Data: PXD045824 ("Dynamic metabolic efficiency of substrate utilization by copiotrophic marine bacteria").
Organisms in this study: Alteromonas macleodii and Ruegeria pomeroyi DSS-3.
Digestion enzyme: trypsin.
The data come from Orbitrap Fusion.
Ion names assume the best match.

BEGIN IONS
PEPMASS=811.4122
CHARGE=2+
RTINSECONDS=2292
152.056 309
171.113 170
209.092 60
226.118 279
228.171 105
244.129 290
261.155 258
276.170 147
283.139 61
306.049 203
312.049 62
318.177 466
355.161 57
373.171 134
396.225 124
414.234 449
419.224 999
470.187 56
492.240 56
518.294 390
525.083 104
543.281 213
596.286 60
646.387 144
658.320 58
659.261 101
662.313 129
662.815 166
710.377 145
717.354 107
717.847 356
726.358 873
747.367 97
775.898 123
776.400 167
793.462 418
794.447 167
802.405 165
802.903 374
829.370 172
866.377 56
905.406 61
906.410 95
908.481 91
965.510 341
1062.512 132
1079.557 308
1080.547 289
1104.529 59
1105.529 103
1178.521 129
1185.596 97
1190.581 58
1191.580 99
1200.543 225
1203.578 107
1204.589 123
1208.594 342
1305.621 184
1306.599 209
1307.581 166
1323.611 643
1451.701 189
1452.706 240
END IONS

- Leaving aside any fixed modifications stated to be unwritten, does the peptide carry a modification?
  No, none.

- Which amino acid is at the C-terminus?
  K, lysine.

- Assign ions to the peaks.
  261.155 is y2, 318.177 is y3, 419.224 is y4, 518.294 is y5, 646.387 is y6, 793.462 is y7, 908.481 is y8, 965.510 is y9, 1079.557 is y10, 1208.594 is y11, 1323.611 is y12, 662.313 is y12^2, 1451.701 is y13, 726.358 is y13^2, 775.898 is y14^2, 171.113 is b2, 414.234 is b4, 543.281 is b5, 829.370 is b8, 1104.529 is b10, 244.129 is y2-NH3, 1062.512 is y10-NH3, 1190.581 is y11-H2O, 1191.580 is y11-NH3, 596.286 is y11-NH3^2, 1305.621 is y12-H2O, 1306.599 is y12-NH3, 717.354 is y13-H2O^2, 717.847 is y13-NH3^2, 396.225 is b4-H2O, 1185.596 is b11-H2O, 802.405 is p-H2O^2, 802.903 is p-NH3^2, 228.171 is VK internal, 276.170 is FK internal, 355.161 is KDE-H2O internal, 373.171 is KDE internal, 662.815 is y12^2 isotope, 776.400 is y14^2 isotope, 1452.706 is y13 isotope

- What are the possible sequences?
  {"AVKDENGDFKVTGNK": 0.99}

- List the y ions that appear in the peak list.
  y2, y3, y4, y5, y6, y7, y8, y9, y10, y11, y12, y13 and y14.

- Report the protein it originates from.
  Isobutyryl-CoA dehydrogenase (SPO0693, Q5LVK7, Ruegeria pomeroyi), residues 315 to 329.

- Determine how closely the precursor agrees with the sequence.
  A theoretical m/z of 811.4127 puts the error at -0.6 ppm.